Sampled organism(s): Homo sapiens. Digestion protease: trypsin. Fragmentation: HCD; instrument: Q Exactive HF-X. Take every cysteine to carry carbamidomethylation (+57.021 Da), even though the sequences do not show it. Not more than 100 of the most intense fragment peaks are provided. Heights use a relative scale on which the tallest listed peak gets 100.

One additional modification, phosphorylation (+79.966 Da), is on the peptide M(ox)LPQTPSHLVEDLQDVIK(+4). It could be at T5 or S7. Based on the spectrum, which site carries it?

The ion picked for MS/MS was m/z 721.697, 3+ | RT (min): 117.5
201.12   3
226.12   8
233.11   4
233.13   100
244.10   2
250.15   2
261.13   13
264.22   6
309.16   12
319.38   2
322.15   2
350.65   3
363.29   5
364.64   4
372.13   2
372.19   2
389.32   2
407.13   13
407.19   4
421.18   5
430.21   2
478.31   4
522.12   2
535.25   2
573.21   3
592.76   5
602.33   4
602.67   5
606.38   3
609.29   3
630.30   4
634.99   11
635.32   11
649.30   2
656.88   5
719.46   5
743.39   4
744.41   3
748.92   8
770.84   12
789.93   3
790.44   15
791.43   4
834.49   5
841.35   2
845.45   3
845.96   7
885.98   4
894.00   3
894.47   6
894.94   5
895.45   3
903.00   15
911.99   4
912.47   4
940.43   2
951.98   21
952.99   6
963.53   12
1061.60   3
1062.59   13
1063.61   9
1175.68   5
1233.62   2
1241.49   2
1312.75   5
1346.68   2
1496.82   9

y13++ at 748.92 and y13+ at 1496.82 can be matched with the modification on T5, but not with it on S7. The peptide is M(ox)LPQT(ph)PSHLVEDLQDVIK(+4), with the modification on T5.

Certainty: 99%
Peak labels: 233.13 -> a2+ | 951.98 -> y16++ | 903.00 -> y16-H3PO4++ | 790.44 -> y14-H3PO4++ | 261.13 -> b2+ | 407.13 -> internal PQT(ph) | 1062.59 -> y9+ | 963.53 -> y8+ | 770.84 -> b13-NH3++ | 634.99 -> y16+++ | 1496.82 -> y13+ | 748.92 -> y13++ | 226.12 -> internal PQ | 264.22 -> y2+ | 1175.68 -> y10+ | 363.29 -> y3+ | 719.46 -> y6+ | 834.49 -> y7+ | 656.88 -> y11++ | 894.94 -> y15-NH3++ | 1312.75 -> y11+ | 478.31 -> y4+ | 606.38 -> y5+ | 322.15 -> internal PSH | 244.10 -> internal QD